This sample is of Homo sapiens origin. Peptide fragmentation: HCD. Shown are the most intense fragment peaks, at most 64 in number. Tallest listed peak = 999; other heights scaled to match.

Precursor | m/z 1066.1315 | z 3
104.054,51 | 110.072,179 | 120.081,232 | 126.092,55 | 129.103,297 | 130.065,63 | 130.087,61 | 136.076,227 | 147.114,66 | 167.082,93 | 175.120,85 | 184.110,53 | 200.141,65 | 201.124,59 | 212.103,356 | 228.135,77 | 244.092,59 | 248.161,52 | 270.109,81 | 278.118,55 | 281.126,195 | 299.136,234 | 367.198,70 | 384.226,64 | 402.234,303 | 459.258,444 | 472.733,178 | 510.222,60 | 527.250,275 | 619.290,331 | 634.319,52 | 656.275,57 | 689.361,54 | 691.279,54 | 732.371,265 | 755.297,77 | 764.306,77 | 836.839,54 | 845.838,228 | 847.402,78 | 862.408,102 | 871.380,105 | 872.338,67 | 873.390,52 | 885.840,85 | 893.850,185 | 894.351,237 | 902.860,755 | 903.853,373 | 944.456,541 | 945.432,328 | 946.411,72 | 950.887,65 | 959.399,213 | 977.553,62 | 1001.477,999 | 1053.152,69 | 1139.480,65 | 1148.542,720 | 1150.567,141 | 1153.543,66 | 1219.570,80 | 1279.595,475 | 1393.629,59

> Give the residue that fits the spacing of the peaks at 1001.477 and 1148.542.
Observed 147.065, residue mass 147.068, matched to phenylalanine (F).

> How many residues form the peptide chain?
It contains 29 residues.

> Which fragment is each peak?
104.05 [immonium M]; 110.07 [immonium H]; 120.08 [immonium F]; 129.10 [y1-H2O]; 130.09 [y1-NH3]; 136.08 [immonium Y]; 147.11 [y1]; 184.11 [a2]; 200.14 [internal-NI-CO]; 201.12 [internal-SL]; 212.10 [b2]; 228.14 [internal-NI]; 244.09 [internal-DQ]; 248.16 [y2]; 270.11 [internal-GPD]; 281.13 [b3-H2O]; 299.14 [b3]; 384.23 [y4-H2O]; 402.23 [y4]; 459.26 [y5]; 472.73 [y9++]; 510.22 [b5-NH3]; 527.25 [b5]; 619.29 [y6]; 656.28 [b12++]; 691.28 [b13-NH3++]; 732.37 [y7]; 755.30 [b14-H2O++]; 764.31 [b14++]; 836.84 [b15-H2O++]; 845.84 [b15++]; 847.40 [y8]; 871.38 [b8]; 893.85 [b16-H2O++]; 894.35 [b16-NH3++]; 902.86 [b16++]; 944.46 [y9]; 950.89 [b17-NH3++]; 959.40 [b17++]; 1001.48 [y10]; 1139.48 [b10]; 1148.54 [y11]; 1279.60 [y12]

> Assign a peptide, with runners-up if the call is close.
PNSLDQTDMHGDSEYNIMFGPDIC(+57.02)GPGTK
Probability correct: 0.99

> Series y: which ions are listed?
y1, y2, y4, y5, y6, y7, y8, y9, y10, y11 and y12.

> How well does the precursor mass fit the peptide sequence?
Expected m/z 1066.1267; deviation +4.5 ppm.

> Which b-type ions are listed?
b2, b3, b5, b8, b10, b12, b14, b15, b16 and b17.

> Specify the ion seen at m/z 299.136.
m/z 299.136 is assigned as b3, that is, the first 3 residues (PNS), charge 1+.